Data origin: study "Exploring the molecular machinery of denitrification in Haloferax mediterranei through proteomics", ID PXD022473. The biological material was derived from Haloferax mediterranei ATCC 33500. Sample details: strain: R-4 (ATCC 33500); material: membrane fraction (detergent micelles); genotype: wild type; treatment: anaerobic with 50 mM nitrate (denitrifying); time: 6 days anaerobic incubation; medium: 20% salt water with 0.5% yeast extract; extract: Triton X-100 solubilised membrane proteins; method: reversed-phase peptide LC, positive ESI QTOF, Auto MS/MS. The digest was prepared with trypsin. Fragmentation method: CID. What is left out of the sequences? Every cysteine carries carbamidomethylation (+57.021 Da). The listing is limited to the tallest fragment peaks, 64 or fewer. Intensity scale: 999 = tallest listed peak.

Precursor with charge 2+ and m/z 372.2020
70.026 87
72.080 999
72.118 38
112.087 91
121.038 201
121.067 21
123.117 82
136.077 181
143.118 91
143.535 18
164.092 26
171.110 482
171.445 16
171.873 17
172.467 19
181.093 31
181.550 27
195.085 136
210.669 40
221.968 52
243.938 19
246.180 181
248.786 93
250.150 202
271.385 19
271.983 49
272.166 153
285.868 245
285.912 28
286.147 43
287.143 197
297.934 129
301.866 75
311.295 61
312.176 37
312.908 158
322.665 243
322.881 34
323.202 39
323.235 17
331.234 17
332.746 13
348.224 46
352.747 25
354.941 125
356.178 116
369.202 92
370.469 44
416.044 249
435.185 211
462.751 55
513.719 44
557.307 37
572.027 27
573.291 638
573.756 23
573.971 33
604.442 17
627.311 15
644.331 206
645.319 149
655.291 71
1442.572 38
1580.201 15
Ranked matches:
  VAGFGHR	moderate, 75%
Measured neutral mass: 742.389 Da
Labelled peaks: 72.08 -> imm(V); 112.09 -> imm(R-NH3); 143.12 -> a2; 171.11 -> b2; 195.09 -> GH internal; 287.14 -> y5²⁺; 312.18 -> y2; 322.67 -> y6²⁺; 369.20 -> y3; 573.29 -> y5; 627.31 -> y6-NH3; 644.33 -> y6